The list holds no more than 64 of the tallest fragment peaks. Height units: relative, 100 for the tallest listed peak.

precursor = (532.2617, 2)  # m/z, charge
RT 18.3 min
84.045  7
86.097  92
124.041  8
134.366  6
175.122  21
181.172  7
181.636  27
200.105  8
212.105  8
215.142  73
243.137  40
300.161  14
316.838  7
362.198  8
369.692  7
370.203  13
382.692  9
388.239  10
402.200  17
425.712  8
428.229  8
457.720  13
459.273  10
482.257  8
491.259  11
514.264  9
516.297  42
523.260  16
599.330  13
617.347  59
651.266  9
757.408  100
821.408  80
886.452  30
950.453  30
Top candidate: IEGM(ox)TGANVR (near certain, 99%)
Modifications: oxidation on M4
Calculated mass: 1062.5128 Da
Mass error: -3.7 ppm
Explained intensity: 78%
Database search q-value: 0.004
Observed mass: 1062.509 Da
Annotation: 757.408 is y8-CH4SO, 86.097 is imm L/I, 821.408 is y8, 215.142 is a2, 617.347 is y6, 516.297 is y5, 243.137 is b2, 886.452 is y9-CH4SO, 950.453 is y9, 175.122 is y1, 402.200 is y8-H2O++, 300.161 is b3, 599.330 is y6-H2O, 388.239 is y3, 459.273 is y4, 382.692 is y7++, 84.045 is imm E-H2O

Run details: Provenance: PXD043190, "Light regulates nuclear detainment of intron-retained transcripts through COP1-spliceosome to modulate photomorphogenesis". Sample from Arabidopsis thaliana. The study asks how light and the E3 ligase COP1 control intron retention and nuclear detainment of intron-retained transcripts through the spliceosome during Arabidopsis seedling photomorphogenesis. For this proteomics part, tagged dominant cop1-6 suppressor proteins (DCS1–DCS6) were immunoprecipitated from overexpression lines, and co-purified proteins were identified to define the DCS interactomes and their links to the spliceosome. Sample details: genotype: DCS1 overexpression (YFP tag); treatment: immunoprecipitation bait DCS1 (YFP tag). The digestion used trypsin. Precursors were fragmented using HCD; instrument: Orbitrap Fusion.